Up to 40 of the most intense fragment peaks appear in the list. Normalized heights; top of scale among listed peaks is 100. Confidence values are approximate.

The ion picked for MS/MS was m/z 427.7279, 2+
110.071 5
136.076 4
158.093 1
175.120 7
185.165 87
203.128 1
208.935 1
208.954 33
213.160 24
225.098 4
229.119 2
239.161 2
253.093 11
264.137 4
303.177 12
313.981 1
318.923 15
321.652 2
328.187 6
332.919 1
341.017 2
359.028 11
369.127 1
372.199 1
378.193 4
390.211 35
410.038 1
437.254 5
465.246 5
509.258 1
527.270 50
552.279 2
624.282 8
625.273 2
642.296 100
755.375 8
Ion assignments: 110.07 -> imm H; 158.09 -> y1-NH3; 175.12 -> y1; 185.17 -> a2; 213.16 -> b2; 225.10 -> internal HS; 229.12 -> internal ID; 253.09 -> internal DH; 264.14 -> y5^2+; 303.18 -> y3; 321.65 -> y6^2+; 328.19 -> b3; 372.20 -> y4-H2O; 378.19 -> y7^2+; 390.21 -> y4; 437.25 -> a4; 465.25 -> b4; 509.26 -> y5-H2O; 527.27 -> y5; 552.28 -> b5; 624.28 -> y6-H2O; 625.27 -> y6-NH3; 642.30 -> y6; 755.38 -> y7
Rank 1: VIDHSGAR (0.99)
Mods: none; Chemical formula: C35H59N13O12; Monoisotopic mass: 853.4406 Da; Bonds covered: 6 of 7; Protein match: Tubulin-folding cofactor B (TBCB, Q99426); Protein positions: 87-94; Organism: Homo sapiens; Order not shown by the fragments: G6-A7

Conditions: Organism of origin: Homo sapiens. MS/MS fragmentation: HCD.